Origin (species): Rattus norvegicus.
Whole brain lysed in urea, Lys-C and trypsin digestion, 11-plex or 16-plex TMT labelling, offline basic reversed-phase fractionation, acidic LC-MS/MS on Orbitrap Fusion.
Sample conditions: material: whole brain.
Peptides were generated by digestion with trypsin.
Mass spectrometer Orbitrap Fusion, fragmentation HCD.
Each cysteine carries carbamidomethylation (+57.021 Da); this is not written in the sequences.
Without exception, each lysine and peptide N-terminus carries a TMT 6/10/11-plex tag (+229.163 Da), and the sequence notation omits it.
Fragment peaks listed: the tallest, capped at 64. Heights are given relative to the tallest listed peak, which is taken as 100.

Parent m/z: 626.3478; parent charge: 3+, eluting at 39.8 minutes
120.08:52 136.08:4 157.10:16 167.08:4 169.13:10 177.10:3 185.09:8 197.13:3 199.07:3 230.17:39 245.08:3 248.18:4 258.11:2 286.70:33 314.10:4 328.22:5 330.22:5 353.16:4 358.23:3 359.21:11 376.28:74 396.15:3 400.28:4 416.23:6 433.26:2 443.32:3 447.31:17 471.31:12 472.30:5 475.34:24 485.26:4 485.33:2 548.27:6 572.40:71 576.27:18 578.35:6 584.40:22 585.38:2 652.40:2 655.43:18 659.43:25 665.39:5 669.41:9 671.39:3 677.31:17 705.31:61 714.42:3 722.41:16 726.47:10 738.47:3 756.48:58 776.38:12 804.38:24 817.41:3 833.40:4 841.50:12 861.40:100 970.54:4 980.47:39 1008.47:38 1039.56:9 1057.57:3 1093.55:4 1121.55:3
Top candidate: EGCEVGFIPSPVK (high, 99%)
Elemental formula: C79[13C]8H139N17[15N]2O24S; Mass error: +2.4 ppm; Intensity explained: 79%; Bond coverage: 12 of 12; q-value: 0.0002; From protein: Voltage-dependent L-type calcium channel subunit beta-1 (Cacnb1, P54283); Taxon: Rattus norvegicus; Neutral mass: 1876.022 Da; Residues the ladder does not order: none
Labelled peaks: 376.28 = y(1), 475.34 = y(2), 572.40 = y(3), 286.70 = y(3)^2+, 659.43 = y(4), 330.22 = y(4)^2+, 756.48 = y(5), 359.21 = b(1), 416.23 = b(2), 576.27 = b(3), 705.31 = b(4), 804.38 = b(5), 861.40 = b(6), 1008.47 = b(7), 1121.55 = b(8), 738.47 = y(5)-H2O, 578.35 = y(9)-NH3^2+, 548.27 = a(3), 677.31 = a(4), 776.38 = a(5), 833.40 = a(6), 980.47 = a(7), 1093.55 = a(8), 157.10 = internal-VG, 167.08 = internal-PS-H2O, 169.13 = internal-PV-CO, 185.09 = internal-PS, 197.13 = internal-PV, 120.08 = Imm-F, 230.17 = whole tag